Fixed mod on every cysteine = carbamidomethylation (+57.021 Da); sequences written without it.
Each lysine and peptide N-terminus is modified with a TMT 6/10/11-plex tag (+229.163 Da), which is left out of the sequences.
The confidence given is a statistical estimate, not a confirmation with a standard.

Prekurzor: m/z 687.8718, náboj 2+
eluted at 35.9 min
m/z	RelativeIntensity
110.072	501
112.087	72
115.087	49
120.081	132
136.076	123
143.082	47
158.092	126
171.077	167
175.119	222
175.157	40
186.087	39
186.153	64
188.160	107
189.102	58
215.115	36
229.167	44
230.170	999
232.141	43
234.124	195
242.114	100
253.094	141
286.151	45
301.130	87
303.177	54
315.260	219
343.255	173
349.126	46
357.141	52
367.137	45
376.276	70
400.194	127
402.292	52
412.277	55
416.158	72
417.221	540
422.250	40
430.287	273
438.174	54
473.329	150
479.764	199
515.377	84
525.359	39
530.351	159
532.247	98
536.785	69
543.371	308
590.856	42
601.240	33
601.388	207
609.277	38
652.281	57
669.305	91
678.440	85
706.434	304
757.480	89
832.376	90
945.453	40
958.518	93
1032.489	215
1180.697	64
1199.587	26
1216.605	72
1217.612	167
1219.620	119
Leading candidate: ISLYHDNAGR
Estimated probability: 99%
Chemical formula: C57[13C]4H96N17[15N]O18
Mass error: +2.6 ppm
Matched intensity: 72%
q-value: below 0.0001
Source protein: Myotilin (Myot, Q9JIF9)
Organism: Mus musculus
Neutral mass: 1373.729 Da
Stretches of unproven order: none
Assigned peaks: 110.07 [imm(H)]; 112.09 [imm(R-NH3)]; 136.08 [imm(Y)]; 158.09 [y_1-NH3+]; 175.12 [y_1+]; 186.09 [internal NA]; 215.12 [y_2-NH3+]; 230.17 [cleaved tag]; 232.14 [y_2+]; 253.09 [internal HD]; 286.15 [y_3-NH3+]; 301.13 [internal YH]; 303.18 [y_3+]; 315.26 [a_1+]; 343.26 [b_1+]; 367.14 [internal HDN]; 400.19 [y_4-NH3+]; 402.29 [a_2+]; 412.28 [b_2-H2O+]; 416.16 [internal YHD]; 417.22 [y_4+]; 422.25 [b_5++]; 430.29 [b_2+]; 438.17 [internal HDNA]; 479.76 [b_6++]; 515.38 [a_3+]; 525.36 [b_3-H2O+]; 532.25 [y_5+]; 536.79 [b_7++]; 543.37 [b_3+]; 652.28 [y_6-NH3+]; 669.31 [y_6+]; 678.44 [a_4+]; 706.43 [b_4+]; 832.38 [y_7+]; 945.45 [y_8+]; 958.52 [b_6+]; 1032.49 [y_9+]

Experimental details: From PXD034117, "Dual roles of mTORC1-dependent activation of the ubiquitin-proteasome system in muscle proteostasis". The sample was obtained from Mus musculus. Conditions of this sample: material: skeletal muscle. The protease used was trypsin. Source instrument: Q Exactive HF.